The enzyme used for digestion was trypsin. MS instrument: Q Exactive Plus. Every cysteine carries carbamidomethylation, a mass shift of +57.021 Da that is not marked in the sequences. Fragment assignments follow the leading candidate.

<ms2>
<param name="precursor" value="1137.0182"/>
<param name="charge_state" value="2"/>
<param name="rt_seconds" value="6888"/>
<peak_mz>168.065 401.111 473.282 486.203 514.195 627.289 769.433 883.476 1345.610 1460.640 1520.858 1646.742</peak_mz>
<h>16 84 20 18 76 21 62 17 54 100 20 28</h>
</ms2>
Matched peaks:
473.282 → y4
769.433 → y7
883.476 → y8
1345.610 → y12
1460.640 → y13
1646.742 → y15
401.111 → b3
514.195 → b4
627.289 → b5
486.203 → a4
Peptide call: CQ(-17.03)EILSVDCSTNNPAQANLR
Confidence in the match: 0.40
Other candidates: something unlisted (0.60)
Neutral mass: 2272.022 Da